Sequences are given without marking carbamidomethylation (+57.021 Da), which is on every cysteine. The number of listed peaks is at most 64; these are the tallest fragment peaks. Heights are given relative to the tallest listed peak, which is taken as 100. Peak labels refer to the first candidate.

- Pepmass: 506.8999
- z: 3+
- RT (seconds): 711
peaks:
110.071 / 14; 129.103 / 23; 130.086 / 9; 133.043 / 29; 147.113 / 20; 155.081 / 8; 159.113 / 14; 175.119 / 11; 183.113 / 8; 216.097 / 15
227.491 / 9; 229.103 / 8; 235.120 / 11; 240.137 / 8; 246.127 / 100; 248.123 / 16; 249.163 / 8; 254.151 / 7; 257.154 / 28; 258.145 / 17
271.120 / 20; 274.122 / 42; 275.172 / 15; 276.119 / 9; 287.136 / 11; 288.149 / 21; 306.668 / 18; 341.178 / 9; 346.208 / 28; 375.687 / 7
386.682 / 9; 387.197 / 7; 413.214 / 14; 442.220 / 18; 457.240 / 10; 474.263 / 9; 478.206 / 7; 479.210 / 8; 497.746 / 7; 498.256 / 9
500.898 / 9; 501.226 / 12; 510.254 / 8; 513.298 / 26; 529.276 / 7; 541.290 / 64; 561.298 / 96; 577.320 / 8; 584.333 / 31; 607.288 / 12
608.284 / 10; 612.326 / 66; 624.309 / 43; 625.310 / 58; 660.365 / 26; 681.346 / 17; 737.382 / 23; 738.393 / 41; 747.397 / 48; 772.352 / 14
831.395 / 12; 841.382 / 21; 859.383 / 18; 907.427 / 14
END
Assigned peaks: no ion series assigned
Sequence: unidentified
Precursor neutral mass: 1517.678 Da

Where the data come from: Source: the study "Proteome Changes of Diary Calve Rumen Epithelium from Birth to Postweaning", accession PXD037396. Source species: Bos taurus. Digestion of the proteins employed trypsin. The mass spectrometer used was Q Exactive HF, with HCD as the fragmentation method.